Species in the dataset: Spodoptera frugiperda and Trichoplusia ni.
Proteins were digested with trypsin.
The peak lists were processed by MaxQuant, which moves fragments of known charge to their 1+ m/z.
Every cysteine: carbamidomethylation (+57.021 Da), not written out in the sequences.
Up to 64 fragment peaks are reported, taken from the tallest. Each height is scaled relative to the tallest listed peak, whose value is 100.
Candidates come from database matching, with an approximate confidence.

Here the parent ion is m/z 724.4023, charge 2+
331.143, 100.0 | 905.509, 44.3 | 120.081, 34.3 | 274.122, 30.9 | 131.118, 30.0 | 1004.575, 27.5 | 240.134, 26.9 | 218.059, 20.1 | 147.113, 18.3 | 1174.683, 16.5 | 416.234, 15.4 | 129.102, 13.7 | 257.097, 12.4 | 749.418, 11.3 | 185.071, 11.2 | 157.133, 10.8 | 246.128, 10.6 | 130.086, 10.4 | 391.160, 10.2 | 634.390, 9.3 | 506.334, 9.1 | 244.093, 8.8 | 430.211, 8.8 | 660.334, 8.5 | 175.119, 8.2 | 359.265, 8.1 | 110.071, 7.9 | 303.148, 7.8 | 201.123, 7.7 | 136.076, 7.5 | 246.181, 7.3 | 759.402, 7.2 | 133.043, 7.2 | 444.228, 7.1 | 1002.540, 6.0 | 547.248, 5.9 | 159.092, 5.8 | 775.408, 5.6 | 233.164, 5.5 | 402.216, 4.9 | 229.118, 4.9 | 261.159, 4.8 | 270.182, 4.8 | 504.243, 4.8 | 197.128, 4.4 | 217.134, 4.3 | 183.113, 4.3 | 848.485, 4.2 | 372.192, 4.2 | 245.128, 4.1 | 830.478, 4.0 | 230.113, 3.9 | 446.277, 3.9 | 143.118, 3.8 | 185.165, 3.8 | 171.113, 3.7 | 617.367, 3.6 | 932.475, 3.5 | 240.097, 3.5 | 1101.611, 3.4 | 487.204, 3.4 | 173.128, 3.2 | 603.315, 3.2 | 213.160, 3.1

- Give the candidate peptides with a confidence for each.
  ICGLVGVDQFLVK
Chance of being right: 0.99

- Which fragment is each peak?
  120.081 -> immonium F, 129.102 -> y1-18, 130.086 -> y1-17, 133.043 -> immonium C(cam), 143.118 -> internal GL-28, 147.113 -> y1, 171.113 -> internal GL, 185.165 -> internal LV-28, 213.160 -> internal LV, 218.059 -> internal CG, 233.164 -> internal FL-28, 244.093 -> internal DQ, 246.128 -> a2, 246.181 -> y2, 261.159 -> internal FL, 270.182 -> internal GLV, 274.122 -> b2, 303.148 -> a3, 331.143 -> b3, 359.265 -> y3, 391.160 -> internal DQF, 416.234 -> y7-17^2, 430.211 -> internal CGLV, 444.228 -> b4, 504.243 -> internal DQFL, 506.334 -> y4, 617.367 -> y5-17, 634.390 -> y5, 749.418 -> y6, 830.478 -> y7-18, 848.485 -> y7, 905.509 -> y8, 1004.575 -> y9, 1174.683 -> y11

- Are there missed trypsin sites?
  No site was missed.

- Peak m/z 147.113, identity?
  Identity of m/z 147.113: y1 - the last residue (K), charge 1+.

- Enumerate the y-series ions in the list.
  y1, y2, y3, y4, y5, y6, y7, y8, y9 and y11.